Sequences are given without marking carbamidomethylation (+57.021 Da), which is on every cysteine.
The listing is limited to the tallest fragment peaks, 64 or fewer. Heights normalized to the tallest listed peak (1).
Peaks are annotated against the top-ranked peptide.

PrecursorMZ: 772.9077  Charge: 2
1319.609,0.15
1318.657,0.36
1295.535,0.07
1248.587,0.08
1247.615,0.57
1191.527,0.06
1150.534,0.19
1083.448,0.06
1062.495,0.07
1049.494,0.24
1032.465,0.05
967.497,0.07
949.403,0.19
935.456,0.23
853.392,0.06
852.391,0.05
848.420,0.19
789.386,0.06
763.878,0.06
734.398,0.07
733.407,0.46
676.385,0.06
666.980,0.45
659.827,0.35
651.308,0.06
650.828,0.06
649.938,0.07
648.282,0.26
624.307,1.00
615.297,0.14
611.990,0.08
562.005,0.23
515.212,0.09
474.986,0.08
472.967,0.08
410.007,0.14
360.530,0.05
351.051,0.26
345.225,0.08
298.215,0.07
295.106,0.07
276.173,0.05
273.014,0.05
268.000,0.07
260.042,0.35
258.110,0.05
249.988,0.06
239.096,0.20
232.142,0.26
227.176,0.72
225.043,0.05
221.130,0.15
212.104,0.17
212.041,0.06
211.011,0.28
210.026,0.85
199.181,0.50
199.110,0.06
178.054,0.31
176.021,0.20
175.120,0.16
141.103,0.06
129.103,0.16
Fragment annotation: y1 = 175.120; y2 = 232.142; y3 = 345.225; y6 = 676.385; y7 = 733.407; y8 = 848.420; y9 = 935.456; y10 = 1049.494; y11 = 1150.534; y12 = 1247.615; y12(2+) = 624.307; y13 = 1318.657; y13(2+) = 659.827; b2 = 227.176; b3 = 298.215; y10-NH3 = 1032.465; y12-H2O(2+) = 615.297; y13-H2O(2+) = 650.828; y13-NH3(2+) = 651.308; a2 = 199.181; int PT = 199.110; int PTNSD = 515.212
Best hit: IIAPTNSDGPAYIGR
Probability: 99%
PTMs: none
Calculated mass: 1543.7995 Da
Mass error: +0.9 ppm
Cleavages seen: 11 of 14
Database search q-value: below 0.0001

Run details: Enzyme: trypsin. Which instrument? Q Exactive.